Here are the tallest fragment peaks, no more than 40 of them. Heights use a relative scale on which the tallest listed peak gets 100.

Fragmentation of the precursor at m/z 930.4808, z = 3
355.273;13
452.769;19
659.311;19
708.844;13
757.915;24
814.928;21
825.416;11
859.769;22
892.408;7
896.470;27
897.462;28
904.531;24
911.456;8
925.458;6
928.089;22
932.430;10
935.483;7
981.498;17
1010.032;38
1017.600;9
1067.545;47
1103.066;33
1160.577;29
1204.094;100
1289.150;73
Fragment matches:
452.77  y7 2+
757.92  y13 2+
814.93  y14 2+
859.77  y24 3+
896.47  y15 2+
897.46  y25 3+
904.53  y7
981.50  b11-NH3
1010.03  y18 2+
1017.60  y8
1067.55  y19 2+
1103.07  y20 2+
1160.58  y21 2+
1204.09  y22 2+
1289.15  y24 2+
Rank 1: VIGISDAN[Deamidated]GGLYNPDGLDIPYLLDKR
Probability correct: 0.45
Not ruled out: VIGISDAN[Deamidated]GGLYNPDGIDIPYLLDKR [0.45]

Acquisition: Digestion of the proteins employed trypsin.